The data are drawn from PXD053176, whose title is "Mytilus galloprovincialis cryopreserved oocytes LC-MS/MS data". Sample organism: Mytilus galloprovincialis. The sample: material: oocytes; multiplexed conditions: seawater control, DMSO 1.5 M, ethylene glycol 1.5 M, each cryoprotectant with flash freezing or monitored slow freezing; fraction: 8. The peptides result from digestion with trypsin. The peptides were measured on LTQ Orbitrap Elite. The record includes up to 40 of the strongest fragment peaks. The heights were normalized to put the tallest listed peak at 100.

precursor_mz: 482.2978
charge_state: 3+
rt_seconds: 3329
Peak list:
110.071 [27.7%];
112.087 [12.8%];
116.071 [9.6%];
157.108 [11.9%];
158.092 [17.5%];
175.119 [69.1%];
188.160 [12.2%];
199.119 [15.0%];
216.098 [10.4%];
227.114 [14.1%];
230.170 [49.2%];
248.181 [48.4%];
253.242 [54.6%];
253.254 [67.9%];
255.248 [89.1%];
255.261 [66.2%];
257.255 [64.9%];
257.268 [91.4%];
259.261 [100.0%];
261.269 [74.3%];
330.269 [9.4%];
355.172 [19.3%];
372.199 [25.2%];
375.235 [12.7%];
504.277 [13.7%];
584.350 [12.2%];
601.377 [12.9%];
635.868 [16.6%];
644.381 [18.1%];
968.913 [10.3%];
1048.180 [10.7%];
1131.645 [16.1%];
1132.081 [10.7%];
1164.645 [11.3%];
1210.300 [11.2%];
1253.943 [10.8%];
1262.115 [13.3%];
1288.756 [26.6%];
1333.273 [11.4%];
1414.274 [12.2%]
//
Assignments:
175.119 y1
375.235 y3
504.277 y4
601.377 y8++
372.199 b3
584.350 b5
157.108 y1-H2O
158.092 y1-NH3
227.114 b2-NH3
355.172 b3-NH3
112.087 imm(R-NH3)
230.170 intact tag
Likeliest peptide: RSQLVK(+229.16)ESIR (high, 99%)
Modified residues: a TMT 6/10/11-plex tag on K6; Chemical formula: C59[13C]4H114N19[15N]O18; Mass error: -0.6 ppm; Matched intensity: 23%; Bonds covered: 6 of 9; Protein: Vitellogenin (MGAL_10B083961, A0A8B6F3S5); Protein's organism: Mytilus galloprovincialis; Observed mass: 1443.872 Da